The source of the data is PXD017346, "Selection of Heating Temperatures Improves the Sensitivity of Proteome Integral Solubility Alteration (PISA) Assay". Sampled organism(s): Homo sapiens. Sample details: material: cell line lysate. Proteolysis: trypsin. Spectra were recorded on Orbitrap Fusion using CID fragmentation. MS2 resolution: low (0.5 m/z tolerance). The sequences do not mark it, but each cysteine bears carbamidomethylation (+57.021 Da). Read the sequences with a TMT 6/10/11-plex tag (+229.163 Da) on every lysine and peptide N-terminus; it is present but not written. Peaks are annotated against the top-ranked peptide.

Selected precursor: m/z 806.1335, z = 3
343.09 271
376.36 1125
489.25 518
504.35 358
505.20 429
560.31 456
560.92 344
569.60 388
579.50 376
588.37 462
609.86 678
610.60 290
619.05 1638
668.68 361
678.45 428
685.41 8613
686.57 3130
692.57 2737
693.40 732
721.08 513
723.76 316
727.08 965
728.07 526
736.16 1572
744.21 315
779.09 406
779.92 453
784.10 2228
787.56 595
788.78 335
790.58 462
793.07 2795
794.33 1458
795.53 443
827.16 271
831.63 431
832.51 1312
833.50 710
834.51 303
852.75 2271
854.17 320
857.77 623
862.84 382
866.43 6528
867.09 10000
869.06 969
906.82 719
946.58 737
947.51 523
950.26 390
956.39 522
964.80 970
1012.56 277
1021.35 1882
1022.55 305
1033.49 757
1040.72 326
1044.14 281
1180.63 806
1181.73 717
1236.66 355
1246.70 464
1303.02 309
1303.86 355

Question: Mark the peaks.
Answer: [(376.36, "y1"), (489.25, "y2"), (588.37, "y3"), (619.05, "b9^2"), (685.41, "y4"), (686.57, "y4+i"), (692.57, "b10^2 or b4"), (727.08, "b11-H2O^2"), (736.16, "b11^2"), (784.10, "b12-H2O^2"), (793.07, "b12^2"), (832.51, "y5"), (833.50, "y5+i"), (862.84, "y13^2"), (866.43, "b13^2"), (946.58, "y6"), (947.51, "y6+i"), (964.80, "b15^2"), (1021.35, "b16^2"), (1180.63, "y8"), (1181.73, "y8+i"), (1236.66, "b9")]

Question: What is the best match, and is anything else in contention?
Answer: LVHLPSCTVFSNFPVIK
Confidence: 99%

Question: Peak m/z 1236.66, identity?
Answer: Ion b9 is the peak at m/z 1236.66: the first 9 residues (LVHLPSCTV), charge 1+.

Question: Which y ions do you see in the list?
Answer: y1, y2, y3, y4, y5, y6, y8 and y13.

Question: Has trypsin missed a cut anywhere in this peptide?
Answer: None.